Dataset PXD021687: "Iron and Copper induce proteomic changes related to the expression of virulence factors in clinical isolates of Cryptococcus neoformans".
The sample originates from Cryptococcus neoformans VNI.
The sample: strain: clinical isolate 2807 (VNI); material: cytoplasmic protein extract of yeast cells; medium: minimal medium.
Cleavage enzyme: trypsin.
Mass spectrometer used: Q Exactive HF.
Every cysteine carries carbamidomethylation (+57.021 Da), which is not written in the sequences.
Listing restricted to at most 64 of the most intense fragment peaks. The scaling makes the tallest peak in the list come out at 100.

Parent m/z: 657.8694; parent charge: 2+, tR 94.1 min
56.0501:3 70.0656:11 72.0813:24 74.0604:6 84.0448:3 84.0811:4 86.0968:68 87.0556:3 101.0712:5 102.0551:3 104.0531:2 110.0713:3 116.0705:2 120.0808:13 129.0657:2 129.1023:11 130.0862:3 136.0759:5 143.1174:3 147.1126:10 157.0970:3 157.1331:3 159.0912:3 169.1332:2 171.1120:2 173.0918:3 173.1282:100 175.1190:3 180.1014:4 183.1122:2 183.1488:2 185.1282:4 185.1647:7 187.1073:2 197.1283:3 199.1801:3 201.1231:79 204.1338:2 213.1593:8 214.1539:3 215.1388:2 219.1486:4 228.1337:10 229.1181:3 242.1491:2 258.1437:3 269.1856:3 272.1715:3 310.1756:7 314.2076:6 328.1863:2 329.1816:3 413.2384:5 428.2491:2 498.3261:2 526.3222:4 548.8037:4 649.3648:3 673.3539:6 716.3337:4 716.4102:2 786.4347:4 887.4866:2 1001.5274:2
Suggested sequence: TVLNTLSYIYK, 99%
PTMs: none; Mass error: +0.9 ppm; Explained intensity: 75%; Bond coverage: 7 of 10; Protein's organism: Cryptococcus neoformans; Precursor neutral mass: 1313.724 Da; Residues the ladder does not order: T1-V2, S7-I9
Assigned peaks: 173.1282 (a2), 201.1231 (b2), 86.0968 (Imm-L/I), 72.0813 (Imm-V), 129.1023 (y1-H2O), 147.1126 (y1), 228.1337 (int(LN)), 213.1593 (int(VL)), 310.1756 (y2), 185.1647 (int(VL-CO)), 314.2076 (b3), 74.0604 (a1), 673.3539 (y5), 136.0759 (Imm-Y), 84.0811 (Imm-K-NH3), 548.8037 (y9-H2O++), 786.4347 (y6), 197.1283 (int(TL-H2O)), 329.1816 (int(LNT)), 130.0862 (y1-NH3), 87.0556 (Imm-N), 1001.5274 (y8), 428.2491 (b4), 215.1388 (int(TL)), 887.4866 (y7), 183.1122 (b2-H2O)